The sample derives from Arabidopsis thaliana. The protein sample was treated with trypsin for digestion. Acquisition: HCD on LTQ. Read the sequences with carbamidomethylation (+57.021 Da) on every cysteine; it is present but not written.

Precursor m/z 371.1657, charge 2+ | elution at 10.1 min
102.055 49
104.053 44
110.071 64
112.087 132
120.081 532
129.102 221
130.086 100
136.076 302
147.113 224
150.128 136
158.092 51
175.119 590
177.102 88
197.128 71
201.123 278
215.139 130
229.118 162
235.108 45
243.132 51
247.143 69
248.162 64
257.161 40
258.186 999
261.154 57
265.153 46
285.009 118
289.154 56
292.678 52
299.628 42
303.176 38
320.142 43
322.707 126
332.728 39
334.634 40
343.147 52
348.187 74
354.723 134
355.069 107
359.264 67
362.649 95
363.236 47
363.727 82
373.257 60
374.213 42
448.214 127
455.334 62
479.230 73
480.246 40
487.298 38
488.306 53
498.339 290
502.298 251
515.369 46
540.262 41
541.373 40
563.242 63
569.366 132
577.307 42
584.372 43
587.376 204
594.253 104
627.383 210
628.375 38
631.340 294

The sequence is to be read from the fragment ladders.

The precursor at m/z 371.1657 with charge 2+ has a neutral mass of 740.317 Da.

Starting from water plus a proton (19.018), the y series reads from the C-terminus:
y1 147.113: +128.095 = K
y? 261.154: +114.041 = perhaps N, or G + G
y? 348.187: +87.033 = S
y? 479.230: +131.043 = M
y? 594.253: +115.023 = D
MH+ exceeds the last y ion by 147.07, corresponding to F

The steps fix FDMS[114.041 Da]K, where a mass stands for residues that they leave open.

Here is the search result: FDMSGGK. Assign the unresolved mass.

114.041 Da is GG, whose residues add up to 114.043.
Calculated mass 740.316 Da; observed 740.317 Da.

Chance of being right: 98%
Peak identities:
imm M: 104.053
imm F: 120.081
y1-H2O: 129.102
y1-NH3: 130.086
y1: 147.113
a2: 235.108
y3: 261.154
y4: 348.187
parent-NH3^2+: 362.649
y5: 479.230
y6: 594.253